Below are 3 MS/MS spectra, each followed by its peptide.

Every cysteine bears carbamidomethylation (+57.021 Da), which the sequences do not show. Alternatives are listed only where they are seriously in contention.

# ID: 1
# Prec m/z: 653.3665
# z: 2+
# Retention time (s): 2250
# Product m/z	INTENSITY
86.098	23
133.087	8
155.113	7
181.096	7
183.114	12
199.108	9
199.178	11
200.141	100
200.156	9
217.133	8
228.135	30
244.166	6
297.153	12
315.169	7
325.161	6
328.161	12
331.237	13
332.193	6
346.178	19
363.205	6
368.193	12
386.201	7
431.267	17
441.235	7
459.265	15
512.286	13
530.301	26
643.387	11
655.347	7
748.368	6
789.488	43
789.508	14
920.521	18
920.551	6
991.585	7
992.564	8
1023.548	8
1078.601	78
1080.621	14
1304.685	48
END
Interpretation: NISAMPTFIAIK (85%); else anything else (15%)
PTMs: none
Chemical formula: C60H100N14O16S
Matched intensity: 63%
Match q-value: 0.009
Fragment matches:
| m/z | ion |
|---|---|
| 331.237 | y3 |
| 789.488 | y7 |
| 920.521 | y8 |
| 1078.601 | y10 |
| 228.135 | b2 |
| 315.169 | b3 |
| 386.201 | b4 |
| 297.153 | b3-18 |
| 368.193 | b4-18 |
| 200.141 | a2 |
| 181.096 | internal-PT-18 |
| 199.108 | internal-PT |
| 346.178 | internal-PTF |
| 459.265 | internal-PTFI |
| 530.301 | internal-PTFIA |
| 643.387 | internal-PTFIAI |
| 86.098 | immonium L/I |

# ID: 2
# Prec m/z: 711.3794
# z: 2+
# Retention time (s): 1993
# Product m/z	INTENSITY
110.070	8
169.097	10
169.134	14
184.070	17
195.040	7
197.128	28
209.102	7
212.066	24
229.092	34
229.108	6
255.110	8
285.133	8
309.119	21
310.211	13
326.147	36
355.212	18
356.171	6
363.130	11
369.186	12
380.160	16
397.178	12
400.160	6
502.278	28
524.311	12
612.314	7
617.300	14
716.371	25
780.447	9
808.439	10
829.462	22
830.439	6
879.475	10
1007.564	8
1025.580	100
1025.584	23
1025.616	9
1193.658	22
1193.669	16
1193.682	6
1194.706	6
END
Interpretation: NNPAPVIVDFHAK (99%)
PTMs: none
Chemical formula: C65H100N18O18
Matched intensity: 76%
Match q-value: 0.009
Fragment matches:
| m/z | ion |
|---|---|
| 355.212 | y3 |
| 502.278 | y4 |
| 617.300 | y5 |
| 716.371 | y6 |
| 829.462 | y7 |
| 1025.580 | y9 |
| 1193.669 | y11 |
| 229.092 | b2 |
| 326.147 | b3 |
| 397.178 | b4 |
| 1007.564 | y9-18 |
| 212.066 | b2-17 |
| 309.119 | b3-17 |
| 380.160 | b4-17 |
| 369.186 | a4 |
| 169.097 | internal-PA |
| 169.134 | internal-PV-28 |
| 197.128 | internal-PV |
| 209.102 | internal-HA |
| 285.133 | internal-FH |
| 310.211 | internal-PVI |
| 356.171 | internal-FHA |
| 400.160 | internal-DFH |
| 524.311 | internal-PVIVD |
| 110.070 | immonium H |

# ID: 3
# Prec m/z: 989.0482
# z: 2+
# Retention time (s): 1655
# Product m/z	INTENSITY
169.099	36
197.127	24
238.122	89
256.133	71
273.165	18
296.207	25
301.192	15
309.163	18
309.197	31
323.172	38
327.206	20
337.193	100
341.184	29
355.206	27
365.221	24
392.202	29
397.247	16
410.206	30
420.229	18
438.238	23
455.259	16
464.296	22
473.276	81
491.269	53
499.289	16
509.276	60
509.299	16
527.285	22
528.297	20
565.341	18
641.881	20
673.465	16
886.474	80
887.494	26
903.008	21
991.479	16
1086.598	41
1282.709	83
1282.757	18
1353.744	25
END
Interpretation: TAPASVPAPVVTPTSQPSAAK (90%)
PTMs: none
Chemical formula: C87H145N23O29
Matched intensity: 56%
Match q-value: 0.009
Fragment matches:
| m/z | ion |
|---|---|
| 473.276 | y5 |
| 886.474 | y9 |
| 1086.598 | y11 |
| 1282.709 | y13 |
| 1353.744 | y14 |
| 903.008 | y19^2+ |
| 341.184 | b4 |
| 527.285 | b6 |
| 455.259 | y5-18 |
| 323.172 | b4-18 |
| 410.206 | b5-18 |
| 509.276 | b6-18 |
| 499.289 | a6 |
| 238.122 | internal-PAS-18 |
| 256.133 | internal-PAS |
| 365.221 | internal-VPAP |
| 397.247 | internal-PVVT |
| 565.341 | internal-PAPVVT |

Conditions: Material from Schistosoma haematobium was analysed. The digesting enzyme was trypsin. For these measurements the instrument was TripleTOF 5600.